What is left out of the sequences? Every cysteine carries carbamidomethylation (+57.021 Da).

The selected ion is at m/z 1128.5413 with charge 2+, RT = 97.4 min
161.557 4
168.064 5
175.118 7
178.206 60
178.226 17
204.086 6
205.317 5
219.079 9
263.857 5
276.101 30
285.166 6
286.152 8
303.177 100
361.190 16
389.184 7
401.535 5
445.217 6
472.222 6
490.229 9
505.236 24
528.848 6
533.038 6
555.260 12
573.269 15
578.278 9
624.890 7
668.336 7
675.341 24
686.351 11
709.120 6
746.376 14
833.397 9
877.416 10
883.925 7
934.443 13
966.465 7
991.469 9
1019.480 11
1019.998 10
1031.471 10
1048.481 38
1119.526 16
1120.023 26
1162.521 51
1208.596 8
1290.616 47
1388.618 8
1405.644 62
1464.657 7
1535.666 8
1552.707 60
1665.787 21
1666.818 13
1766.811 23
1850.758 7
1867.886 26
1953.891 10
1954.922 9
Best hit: SMGITTLFDKNGNMAGISDQR [99%]
Monoisotopic mass: 2255.0675 Da | Error: +0.3 ppm | Protein match: Heparin cofactor 2 (SERPIND1, F6XIG8) | Organism: Macaca mulatta | Stretches of unproven order: S1-M2, G16-I17, S18-D19
Peak identities:
175.118  y1
303.177  y2
505.236  y4
675.341  y6
746.376  y7
877.416  y8
991.469  y9
1048.481  y10
1162.521  y11
1290.616  y12
1405.644  y13
1552.707  y14
1665.787  y15
833.397  y15(2+)
883.925  y16(2+)
1867.886  y17
934.443  y17(2+)
219.079  b2
276.101  b3
389.184  b4
490.229  b5
966.465  b9
1208.596  b11
1953.891  b19
285.166  y2-H2O
286.152  y2-NH3
1388.618  y13-NH3
472.222  b5-H2O
573.269  b6-H2O
686.351  b7-H2O
361.190  a4
1119.526  precursor-H2O(2+)
1120.023  precursor-NH3(2+)

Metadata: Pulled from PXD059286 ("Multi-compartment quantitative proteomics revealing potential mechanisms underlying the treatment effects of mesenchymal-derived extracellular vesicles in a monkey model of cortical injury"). Species: Macaca mulatta. Sample details: material: depleted plasma; health: cortical injury of primary motor cortex; time: 14 days after injury (before second infusion). Protease: trypsin. Run on Orbitrap Fusion Lumos, fragmented with HCD.